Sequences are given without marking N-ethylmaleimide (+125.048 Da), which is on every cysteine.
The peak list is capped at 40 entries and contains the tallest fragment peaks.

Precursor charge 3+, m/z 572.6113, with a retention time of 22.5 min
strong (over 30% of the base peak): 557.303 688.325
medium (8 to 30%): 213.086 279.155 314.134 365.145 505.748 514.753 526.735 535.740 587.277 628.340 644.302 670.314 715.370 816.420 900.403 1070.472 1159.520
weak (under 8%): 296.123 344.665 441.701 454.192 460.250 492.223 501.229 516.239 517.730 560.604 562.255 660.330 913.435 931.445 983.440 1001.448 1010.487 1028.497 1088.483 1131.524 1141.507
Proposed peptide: REETATPDTSAPSTPR
Chance of being right: 99%
Share of listed intensity explained: 90%
Bond coverage: 9 of 15
Observed mass: 1714.812 Da
Stretches of unproven order: R1-T4, S13-R16
Peak annotations: internal PD 213.086 | y5(2+) 279.155 | internal TPD-H2O 296.123 | internal TPD 314.134 | b6(2+) 344.665 | b8-H2O(2+) 441.701 | y4 460.250 | b9-H2O(2+) 492.223 | b9(2+) 501.229 | y10-H2O(2+) 505.748 | y10(2+) 514.753 | b4 516.239 | b10-H2O(2+) 535.740 | y5 557.303 | b5 587.277 | y6 628.340 | a6 660.330 | b6-H2O 670.314 | b6 688.325 | y7 715.370 | y8 816.420 | b8 900.403 | y9-H2O 913.435 | y9 931.445 | b9-H2O 983.440 | b9 1001.448 | y10-H2O 1010.487 | y10 1028.497 | b10-H2O 1070.472 | b10 1088.483 | a11 1131.524 | b11-H2O 1141.507 | b11 1159.520

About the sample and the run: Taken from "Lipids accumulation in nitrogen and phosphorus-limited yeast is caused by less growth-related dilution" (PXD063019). Species listed for the study: Yarrowia lipolytica and Rhodotorula toruloides. The sample: strain: IFO0880; material: cells; method: label-free data-dependent acquisition, Orbitrap Fusion Lumos. Digestion protease: trypsin. Note that fragmentation was by HCD.